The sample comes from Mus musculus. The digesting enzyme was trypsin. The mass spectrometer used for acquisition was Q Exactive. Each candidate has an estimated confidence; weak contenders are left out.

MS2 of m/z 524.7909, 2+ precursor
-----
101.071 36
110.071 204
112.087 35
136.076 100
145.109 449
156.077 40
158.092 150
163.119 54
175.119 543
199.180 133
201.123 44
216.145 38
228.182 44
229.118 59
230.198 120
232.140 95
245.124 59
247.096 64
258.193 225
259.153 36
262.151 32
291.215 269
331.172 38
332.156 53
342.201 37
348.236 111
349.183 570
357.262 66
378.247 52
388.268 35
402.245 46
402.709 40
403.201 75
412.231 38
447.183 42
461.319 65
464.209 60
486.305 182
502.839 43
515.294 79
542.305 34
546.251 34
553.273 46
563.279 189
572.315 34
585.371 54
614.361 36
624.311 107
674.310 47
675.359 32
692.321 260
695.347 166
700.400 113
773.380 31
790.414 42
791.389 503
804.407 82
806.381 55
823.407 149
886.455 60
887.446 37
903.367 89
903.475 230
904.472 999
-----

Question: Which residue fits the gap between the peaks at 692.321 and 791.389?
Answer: For a gap of 99.068, the match is valine (V), with residue mass 99.068.

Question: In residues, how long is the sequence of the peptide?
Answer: Residues: 8.

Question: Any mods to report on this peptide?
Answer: Yes, report an iTRAQ 4-plex tag on the N-terminus.

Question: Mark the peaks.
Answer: 112.087 immonium R-NH3, 145.109 whole tag, 158.092 y1-NH3, 175.119 y1, 201.123 VE-CO internal, 229.118 VE internal, 230.198 a1, 245.124 y2-NH3, 258.193 b1, 262.151 y2, 331.172 y3-H2O, 332.156 y3-NH3, 349.183 y3, 357.262 b2, 447.183 y4-NH3, 464.209 y4, 486.305 b3, 546.251 y5-NH3, 563.279 y5, 585.371 b4, 674.310 y6-H2O, 692.321 y6, 700.400 b5, 773.380 y7-H2O, 791.389 y7

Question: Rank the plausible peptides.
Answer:
1) (+144.10)-LVEVDSSR: very strong, 99%

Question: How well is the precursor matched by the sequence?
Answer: From the calculated m/z, 524.7914, an error of -0.9 ppm follows.

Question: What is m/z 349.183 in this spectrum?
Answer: The m/z 349.183 peak is y3, meaning the last 3 residues (SSR), charge 1+.

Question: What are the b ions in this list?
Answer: b1, b2, b3, b4 and b5.

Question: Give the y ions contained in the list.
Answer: y1, y2, y3, y4, y5, y6 and y7.